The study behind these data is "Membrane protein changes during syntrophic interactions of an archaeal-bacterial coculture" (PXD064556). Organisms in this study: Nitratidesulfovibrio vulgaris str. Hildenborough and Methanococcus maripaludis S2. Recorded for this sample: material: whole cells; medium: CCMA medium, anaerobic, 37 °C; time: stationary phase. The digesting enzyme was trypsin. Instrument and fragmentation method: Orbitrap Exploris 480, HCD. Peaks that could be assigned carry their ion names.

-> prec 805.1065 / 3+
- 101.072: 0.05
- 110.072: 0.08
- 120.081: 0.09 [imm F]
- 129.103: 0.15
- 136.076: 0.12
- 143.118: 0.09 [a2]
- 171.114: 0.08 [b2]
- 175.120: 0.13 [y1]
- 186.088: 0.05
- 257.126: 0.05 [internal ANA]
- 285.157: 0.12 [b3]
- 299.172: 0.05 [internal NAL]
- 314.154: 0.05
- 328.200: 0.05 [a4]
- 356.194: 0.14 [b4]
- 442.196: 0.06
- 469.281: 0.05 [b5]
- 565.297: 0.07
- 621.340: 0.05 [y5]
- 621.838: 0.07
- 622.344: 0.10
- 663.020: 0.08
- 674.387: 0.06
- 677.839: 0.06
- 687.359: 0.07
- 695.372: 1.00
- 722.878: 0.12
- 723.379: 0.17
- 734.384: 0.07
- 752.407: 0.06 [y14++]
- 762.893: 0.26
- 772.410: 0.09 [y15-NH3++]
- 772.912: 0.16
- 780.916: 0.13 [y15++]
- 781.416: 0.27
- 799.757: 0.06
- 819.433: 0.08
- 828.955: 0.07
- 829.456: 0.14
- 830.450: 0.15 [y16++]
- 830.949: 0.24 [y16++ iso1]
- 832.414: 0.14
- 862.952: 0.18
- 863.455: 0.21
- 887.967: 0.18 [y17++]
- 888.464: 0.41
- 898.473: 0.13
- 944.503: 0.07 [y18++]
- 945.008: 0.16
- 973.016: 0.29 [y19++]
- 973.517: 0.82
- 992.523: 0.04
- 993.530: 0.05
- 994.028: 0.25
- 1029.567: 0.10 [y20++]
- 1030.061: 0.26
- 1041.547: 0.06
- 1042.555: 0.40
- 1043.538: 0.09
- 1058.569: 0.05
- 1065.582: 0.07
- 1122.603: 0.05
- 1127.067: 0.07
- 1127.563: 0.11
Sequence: VANALGIDVGGTPATAIRDALFDR [90%]
Monoisotopic mass: 2412.2761 Da
Backbone bonds with an ion: 11 of 23
Organism: Nitratidesulfovibrio vulgaris
Residues the ladder does not order: V1-A2, G11-D19, A20-D23